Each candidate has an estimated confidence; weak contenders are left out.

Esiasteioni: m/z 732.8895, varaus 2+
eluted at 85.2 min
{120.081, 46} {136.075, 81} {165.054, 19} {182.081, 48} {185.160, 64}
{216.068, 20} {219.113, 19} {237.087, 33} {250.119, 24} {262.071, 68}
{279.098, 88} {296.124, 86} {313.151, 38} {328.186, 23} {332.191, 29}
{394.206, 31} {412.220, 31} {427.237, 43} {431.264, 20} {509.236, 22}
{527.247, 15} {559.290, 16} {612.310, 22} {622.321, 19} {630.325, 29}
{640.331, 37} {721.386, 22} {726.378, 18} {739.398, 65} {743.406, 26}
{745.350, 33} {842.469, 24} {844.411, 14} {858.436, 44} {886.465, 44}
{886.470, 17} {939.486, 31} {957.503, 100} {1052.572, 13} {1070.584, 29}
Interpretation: VLDPNTVFALVNY
Chance of being right: 99%
Modified residues: none
Molecular formula: C69H105N15O20
Explained intensity: 62%
Stretches of unproven order: V1-D3, P4-T6
Peak labels: [(120.081, "immonium F"), (136.075, "immonium Y"), (182.081, "y1+"), (219.113, "int. FA"), (279.098, "y2-NH3+"), (296.124, "y2+"), (313.151, "int. PNT"), (328.186, "b3+"), (412.220, "int. PNTV"), (431.264, "int. VFAL"), (559.290, "int. PNTVF"), (622.321, "b6-H2O+"), (630.325, "int. PNTVFA"), (640.331, "b6+"), (721.386, "b7-H2O+"), (726.378, "y6+"), (739.398, "b7+"), (886.465, "b8+"), (939.486, "b9-H2O+"), (957.503, "b9+"), (1052.572, "b10-H2O+"), (1070.584, "b10+")]

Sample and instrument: The digesting enzyme was trypsin.